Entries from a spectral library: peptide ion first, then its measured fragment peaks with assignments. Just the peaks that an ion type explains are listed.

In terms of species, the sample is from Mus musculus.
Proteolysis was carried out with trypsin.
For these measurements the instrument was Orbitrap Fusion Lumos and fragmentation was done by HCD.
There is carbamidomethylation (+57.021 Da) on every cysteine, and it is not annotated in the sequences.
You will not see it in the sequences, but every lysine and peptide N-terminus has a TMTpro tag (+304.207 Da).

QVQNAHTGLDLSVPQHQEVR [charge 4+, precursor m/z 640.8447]
110.071 32 immonium H
175.119 16 y1
226.119 12 int. PQ
274.187 17 y2
305.215 15 cleaved tag
334.678 13 y5++
433.273 23 b1
447.233 45 y7++
491.773 12 b6++
531.289 21 y4
532.343 15 b2
542.298 19 b7++
570.809 10 b8++
627.351 10 b9++
660.401 11 b3
668.349 39 y5
675.859 17 b10-H2O++
684.863 74 b10++
741.411 12 b11++
741.908 16 b11++ isotope
774.444 13 b4
775.917 44 b12-H2O++
776.418 46 b12-H2O++ isotope
784.922 15 b12++
785.426 16 b12++ isotope
796.406 13 y6
845.482 20 b5
893.460 100 y7
Conf.: almost certain